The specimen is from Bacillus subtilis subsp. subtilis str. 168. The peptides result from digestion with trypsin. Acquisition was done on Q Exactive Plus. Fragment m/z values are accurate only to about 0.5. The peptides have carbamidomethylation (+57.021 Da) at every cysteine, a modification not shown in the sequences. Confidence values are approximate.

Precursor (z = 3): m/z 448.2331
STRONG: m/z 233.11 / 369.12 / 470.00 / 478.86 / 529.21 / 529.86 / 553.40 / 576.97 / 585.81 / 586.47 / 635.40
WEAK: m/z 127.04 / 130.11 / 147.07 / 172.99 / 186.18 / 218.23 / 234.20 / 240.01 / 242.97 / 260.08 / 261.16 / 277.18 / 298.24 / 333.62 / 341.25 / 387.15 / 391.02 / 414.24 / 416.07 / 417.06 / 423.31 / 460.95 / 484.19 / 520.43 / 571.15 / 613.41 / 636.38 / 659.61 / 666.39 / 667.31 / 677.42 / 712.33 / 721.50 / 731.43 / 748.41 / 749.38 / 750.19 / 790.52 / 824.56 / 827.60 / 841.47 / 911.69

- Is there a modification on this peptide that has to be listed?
  Nope.

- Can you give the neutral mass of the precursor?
  That works out to 1341.677 Da: (m/z − 1.00728) × 3.

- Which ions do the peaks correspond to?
  147.07 = y1+ +K, 484.19 = y4+ +IHS, 613.41 = y5+ +E, 827.60 = y7+ +TI, 414.24 = y7++, 478.86 = y8++ +E, 529.21 = y9++ +T, 585.81 = y10++ +L, 391.02 = y10+++, 172.99 = b2+ +GD, 387.15 = b4+ +LT, 470.00 = y8-H2O++, 520.43 = y9-H2O++, 576.97 = y10-H2O++, 369.12 = b4-H2O+, 712.33 = b7-H2O+

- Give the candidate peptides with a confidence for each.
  {"GDLTETIEIHSK": 0.99}

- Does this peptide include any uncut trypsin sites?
  Missed cleavages: none.